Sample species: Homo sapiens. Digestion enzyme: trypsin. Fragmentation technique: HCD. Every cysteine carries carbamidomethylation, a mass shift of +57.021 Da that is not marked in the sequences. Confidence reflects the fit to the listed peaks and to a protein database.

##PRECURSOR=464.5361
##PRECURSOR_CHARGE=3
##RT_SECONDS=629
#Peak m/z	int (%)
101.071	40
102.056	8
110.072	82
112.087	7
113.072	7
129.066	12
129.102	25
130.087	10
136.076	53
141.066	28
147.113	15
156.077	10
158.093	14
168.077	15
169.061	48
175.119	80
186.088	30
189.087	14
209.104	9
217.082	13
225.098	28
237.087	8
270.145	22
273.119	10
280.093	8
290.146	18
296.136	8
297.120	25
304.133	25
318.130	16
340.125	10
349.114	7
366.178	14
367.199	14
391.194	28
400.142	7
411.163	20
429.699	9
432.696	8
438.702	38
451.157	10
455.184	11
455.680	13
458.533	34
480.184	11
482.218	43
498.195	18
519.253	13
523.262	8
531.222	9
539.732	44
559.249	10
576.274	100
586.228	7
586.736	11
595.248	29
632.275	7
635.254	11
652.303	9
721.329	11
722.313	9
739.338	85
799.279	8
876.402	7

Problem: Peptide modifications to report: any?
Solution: Yes. Modification(s): deamidation on N4.

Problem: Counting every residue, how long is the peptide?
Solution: The peptide is 12 residues long.

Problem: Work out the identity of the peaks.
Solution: {"y1 +R": 175.12, "y2 +D": 290.15, "y3 +T": 391.19, "y4 +Q": 519.25, "y5 +G": 576.27, "y6 +Y": 739.34, "y7 +H": 876.40, "y7 2+": 438.70, "y8 2+ +S": 482.22, "y9 2+ +N[Deamidated]": 539.73, "y11 2+ +GQ": 632.28, "b2 +QG": 186.09, "y2-NH3": 273.12, "y5-NH3": 559.25, "y6-H2O": 721.33, "y6-NH3": 722.31, "y7-H2O 2+": 429.70, "y9-NH3 2+": 531.22, "y10-NH3 2+": 595.25, "b2-H2O": 168.08, "b2-NH3": 169.06, "b3-H2O": 296.14, "b3-NH3": 297.12, "b4-H2O": 411.16, "b5-H2O": 498.20, "b6-H2O": 635.25, "b6-H2O 2+": 318.13, "a1": 101.07, "a2": 158.09, "parent-H2O 3+": 458.53, "TD-CO internal": 189.09, "TD internal": 217.08, "SH internal": 225.10, "N[Deamidated]SH internal": 340.13, "imm. H": 110.07, "imm. R-NH3": 112.09, "imm. Y": 136.08}

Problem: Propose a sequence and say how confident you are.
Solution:
1. QGQN[Deamidated]SHYGQTDR | very high

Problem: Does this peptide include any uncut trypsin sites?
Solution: The peptide contains none.